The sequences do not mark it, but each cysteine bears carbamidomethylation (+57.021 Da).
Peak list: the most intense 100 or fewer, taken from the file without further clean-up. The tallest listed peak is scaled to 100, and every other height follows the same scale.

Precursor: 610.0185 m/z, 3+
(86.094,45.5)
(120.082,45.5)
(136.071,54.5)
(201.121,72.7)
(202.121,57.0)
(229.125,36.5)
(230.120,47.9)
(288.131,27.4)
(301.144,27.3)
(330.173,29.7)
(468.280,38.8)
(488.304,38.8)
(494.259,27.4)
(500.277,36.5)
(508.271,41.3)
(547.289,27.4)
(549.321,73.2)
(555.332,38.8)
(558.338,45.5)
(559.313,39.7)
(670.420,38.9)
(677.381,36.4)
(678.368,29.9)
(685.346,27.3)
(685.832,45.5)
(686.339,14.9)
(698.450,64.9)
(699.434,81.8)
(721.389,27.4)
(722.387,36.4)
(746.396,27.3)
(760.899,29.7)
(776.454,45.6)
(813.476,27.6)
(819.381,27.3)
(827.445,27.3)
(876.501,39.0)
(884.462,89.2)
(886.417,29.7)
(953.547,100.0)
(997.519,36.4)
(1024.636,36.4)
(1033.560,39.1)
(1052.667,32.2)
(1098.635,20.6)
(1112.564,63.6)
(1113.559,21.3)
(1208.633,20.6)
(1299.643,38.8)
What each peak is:
ion	m/z
y5	549.321
y6	677.381
y7	776.454
b4	488.304
b6	698.450
b9-H2O++	468.280
immonium F	120.082
Possible sequences: {"RAFIPLPSAVVQAVFGR": 0.90}
Modifications: none | Elemental formula: C86H138N24O20 | Backbone bonds with an ion: 5 of 16 | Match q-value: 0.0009 | Protein's organism: Homo sapiens | Precursor neutral mass: 1827.034 Da | Residues whose order the peaks leave open: R1-I4, P5-L6, P7-V10, A13-R17

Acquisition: Source organism: Homo sapiens. Digestion protease: trypsin. Acquired on TripleTOF 5600.